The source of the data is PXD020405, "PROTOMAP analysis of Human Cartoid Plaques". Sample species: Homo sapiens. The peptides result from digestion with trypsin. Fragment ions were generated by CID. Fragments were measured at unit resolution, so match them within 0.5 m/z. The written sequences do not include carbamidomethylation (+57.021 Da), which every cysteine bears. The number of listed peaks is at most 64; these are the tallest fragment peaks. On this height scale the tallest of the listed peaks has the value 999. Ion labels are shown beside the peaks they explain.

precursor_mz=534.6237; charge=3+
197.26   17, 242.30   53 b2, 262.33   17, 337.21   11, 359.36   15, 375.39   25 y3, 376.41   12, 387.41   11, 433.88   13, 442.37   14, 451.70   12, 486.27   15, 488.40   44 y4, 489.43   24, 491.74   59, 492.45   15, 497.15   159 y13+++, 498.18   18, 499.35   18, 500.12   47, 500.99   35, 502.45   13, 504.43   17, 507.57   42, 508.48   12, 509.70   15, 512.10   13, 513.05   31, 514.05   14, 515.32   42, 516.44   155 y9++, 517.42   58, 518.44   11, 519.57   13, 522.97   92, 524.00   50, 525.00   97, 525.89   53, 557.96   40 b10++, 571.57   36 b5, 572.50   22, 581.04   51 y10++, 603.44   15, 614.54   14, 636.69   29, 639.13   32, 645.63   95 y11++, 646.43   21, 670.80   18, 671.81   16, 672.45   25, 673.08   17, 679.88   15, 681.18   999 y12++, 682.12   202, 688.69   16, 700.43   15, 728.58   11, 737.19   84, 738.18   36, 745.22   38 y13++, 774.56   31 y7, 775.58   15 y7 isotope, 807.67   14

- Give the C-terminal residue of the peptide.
  Arginine, written R.

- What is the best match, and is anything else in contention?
  * LKAEEEKGNDLLSR (99%)

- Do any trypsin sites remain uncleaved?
  2; cleavage was missed after K2 and K7.

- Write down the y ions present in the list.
  y3, y4, y7, y9, y10, y11, y12 and y13.

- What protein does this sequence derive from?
  Filamin A-interacting protein 1-like (FILIP1L, Q4L180), residues 571 to 584.

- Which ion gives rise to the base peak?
  The peak at m/z 681.18 is y12++: the last 12 residues (AEEEKGNDLLSR), charge 2+.